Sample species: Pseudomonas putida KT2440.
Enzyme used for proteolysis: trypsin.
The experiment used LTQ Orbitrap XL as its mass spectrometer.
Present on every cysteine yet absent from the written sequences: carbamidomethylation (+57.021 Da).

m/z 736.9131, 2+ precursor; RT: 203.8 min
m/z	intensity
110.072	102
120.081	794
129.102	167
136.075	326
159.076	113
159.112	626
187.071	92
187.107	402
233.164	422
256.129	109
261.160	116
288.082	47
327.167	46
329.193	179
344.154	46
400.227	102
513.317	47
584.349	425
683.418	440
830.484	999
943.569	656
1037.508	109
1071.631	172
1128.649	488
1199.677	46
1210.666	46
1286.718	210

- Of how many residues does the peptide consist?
  A total of 15 residues.

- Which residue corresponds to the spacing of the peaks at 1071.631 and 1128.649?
  The residue mass of glycine (G) is 57.021, which matches the gap of 57.018.

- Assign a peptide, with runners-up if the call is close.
  SVSAGQLFVALAGPR - confident

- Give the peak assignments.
  * 120.081 = immonium F
* 159.076 = int(SA)
* 159.112 = a2
* 187.107 = b2
* 233.164 = int(LF-CO)
* 256.129 = b3-H2O
* 261.160 = int(LF)
* 327.167 = b4-H2O
* 329.193 = y3
* 344.154 = int(SAGQ)
* 400.227 = y4
* 513.317 = y5
* 584.349 = y6
* 683.418 = y7
* 830.484 = y8
* 943.569 = y9
* 1071.631 = y10
* 1128.649 = y11
* 1199.677 = y12
* 1286.718 = y13

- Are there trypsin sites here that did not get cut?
  None.

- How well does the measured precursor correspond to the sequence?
  The calculated value is m/z 736.9146, and the resulting error is -2.1 ppm.

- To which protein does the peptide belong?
  UDP-N-acetylmuramoyl-tripeptide--D-alanyl-D-alanine ligase (murF, Q88N80), residues 34 to 48.